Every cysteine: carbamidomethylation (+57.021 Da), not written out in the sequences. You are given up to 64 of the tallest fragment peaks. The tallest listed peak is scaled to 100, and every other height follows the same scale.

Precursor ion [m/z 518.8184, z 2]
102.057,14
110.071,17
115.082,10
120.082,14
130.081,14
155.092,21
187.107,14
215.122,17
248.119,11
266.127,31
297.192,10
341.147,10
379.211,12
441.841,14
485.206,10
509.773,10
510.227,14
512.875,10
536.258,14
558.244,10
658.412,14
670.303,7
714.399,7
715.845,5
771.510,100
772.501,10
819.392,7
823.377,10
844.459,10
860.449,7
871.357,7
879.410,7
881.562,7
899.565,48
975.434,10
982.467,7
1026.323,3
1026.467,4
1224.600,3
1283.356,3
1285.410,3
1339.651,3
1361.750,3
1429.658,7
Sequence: HQIELKLR
Match confidence: 80%
Peak annotations:
m/z 102.06: immonium E
m/z 110.07: immonium H
m/z 248.12: b2-18
m/z 266.13: b2
m/z 379.21: b3
m/z 658.41: y5
m/z 771.51: y6
m/z 881.56: y7-18
m/z 899.57: y7

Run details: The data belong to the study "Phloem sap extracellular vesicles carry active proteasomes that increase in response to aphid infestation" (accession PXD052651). Source organism: Cucumis melo var. momordica. Sample details: material: phloem sap extracellular vesicles. The proteins had been digested by trypsin. Which instrument? TripleTOF 5600.